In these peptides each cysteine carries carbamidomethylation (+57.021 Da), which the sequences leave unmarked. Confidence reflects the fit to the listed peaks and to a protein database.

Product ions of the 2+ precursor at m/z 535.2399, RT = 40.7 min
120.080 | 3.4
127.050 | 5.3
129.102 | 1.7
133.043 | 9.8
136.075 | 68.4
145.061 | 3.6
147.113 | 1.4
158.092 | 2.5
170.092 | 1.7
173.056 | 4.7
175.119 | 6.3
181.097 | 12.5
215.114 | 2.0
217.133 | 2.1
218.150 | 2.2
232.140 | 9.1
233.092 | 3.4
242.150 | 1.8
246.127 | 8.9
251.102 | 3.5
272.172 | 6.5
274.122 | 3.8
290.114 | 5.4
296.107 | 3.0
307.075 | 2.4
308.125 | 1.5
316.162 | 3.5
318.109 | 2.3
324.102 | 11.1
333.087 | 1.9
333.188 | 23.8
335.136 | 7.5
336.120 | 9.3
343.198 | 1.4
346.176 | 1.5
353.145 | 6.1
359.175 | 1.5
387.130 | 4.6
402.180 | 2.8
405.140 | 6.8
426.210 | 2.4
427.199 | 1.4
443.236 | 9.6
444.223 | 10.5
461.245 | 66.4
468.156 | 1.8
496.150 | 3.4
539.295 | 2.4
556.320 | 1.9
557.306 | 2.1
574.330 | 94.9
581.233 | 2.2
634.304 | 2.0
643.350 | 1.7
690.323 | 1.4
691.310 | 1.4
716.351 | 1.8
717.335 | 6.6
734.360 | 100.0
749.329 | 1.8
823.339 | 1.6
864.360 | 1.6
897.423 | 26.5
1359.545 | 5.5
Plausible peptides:
#1 GDYCIQTGR, probability 0.99
Mods: only the fixed ones
Calculated monoisotopic mass: 1068.4658 Da
Error: -0.6 ppm
Protein: Nucleoside diphosphate kinase (g.6984, A0A1B6FKS2)
Order taken from the database: G1-D2
Fragment annotation:
imm(C(cam))	133.043
imm(Y)	136.075
a2	145.061
y1-NH3	158.092
b2	173.056
y1	175.119
y2-NH3	215.114
y2	232.140
internal IQ	242.150
internal CI-CO	246.127
internal CI	274.122
internal YC-CO	296.107
a3	308.125
y3-NH3	316.162
b3-H2O	318.109
internal YC	324.102
y3	333.188
b3	336.120
internal IQT	343.198
y6-NH3²⁺	359.175
internal CIQ	402.180
y4-H2O	443.236
y4-NH3	444.223
y4	461.245
a4	468.156
b4	496.150
y5-H2O	556.320
y5-NH3	557.306
y5	574.330
y6-H2O	716.351
y6-NH3	717.335
y6	734.360
y7	897.423

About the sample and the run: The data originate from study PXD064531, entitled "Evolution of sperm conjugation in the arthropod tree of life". Sample details: organism: Cuerna striata; material: spermatostyles (pooled from several males); extract: SDS-PAGE gel slice, in-gel tryptic digest; fraction: gel slice 4. The proteins had been digested by trypsin. Instrument used: Orbitrap Fusion Lumos.